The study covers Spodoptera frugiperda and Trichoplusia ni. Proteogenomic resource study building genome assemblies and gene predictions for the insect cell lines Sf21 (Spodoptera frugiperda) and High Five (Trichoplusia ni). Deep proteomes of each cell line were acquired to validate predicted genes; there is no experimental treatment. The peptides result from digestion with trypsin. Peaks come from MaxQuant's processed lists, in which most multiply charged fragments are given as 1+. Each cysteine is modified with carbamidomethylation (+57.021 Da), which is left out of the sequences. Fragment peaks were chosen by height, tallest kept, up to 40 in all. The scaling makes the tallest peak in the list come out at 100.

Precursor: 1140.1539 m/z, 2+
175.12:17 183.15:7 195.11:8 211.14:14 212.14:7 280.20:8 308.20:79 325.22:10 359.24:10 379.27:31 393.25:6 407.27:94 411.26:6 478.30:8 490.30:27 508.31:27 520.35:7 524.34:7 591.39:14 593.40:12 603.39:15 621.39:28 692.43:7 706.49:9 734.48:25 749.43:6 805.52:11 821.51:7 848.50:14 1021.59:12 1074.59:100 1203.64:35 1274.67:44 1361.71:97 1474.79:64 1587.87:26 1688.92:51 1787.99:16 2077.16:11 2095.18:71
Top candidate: LAPPLVTLLSAEPEVQYVALR
Estimated confidence: firm
Elemental formula: C106H175N25O30
Monoisotopic mass: 2278.2937 Da
Precursor error: -0.2 ppm
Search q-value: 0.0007
Measured neutral mass: 2278.293 Da
Ions assigned: [(175.12, "y1"), (183.15, "internal PL-CO"), (195.11, "internal PP"), (211.14, "internal PL"), (308.20, "internal PPL"), (359.24, "y3"), (407.27, "internal PPLV"), (411.26, "internal PLVT"), (508.31, "internal PPLVT"), (524.34, "internal PLVTL"), (591.39, "b6"), (621.39, "internal PPLVTL"), (692.43, "b7"), (749.43, "y6"), (805.52, "b8"), (848.50, "y7"), (1074.59, "y9"), (1203.64, "y10"), (1274.67, "y11"), (1361.71, "y12"), (1474.79, "y13"), (1587.87, "y14"), (1688.92, "y15"), (1787.99, "y16"), (2077.16, "y19-H2O"), (2095.18, "y19")]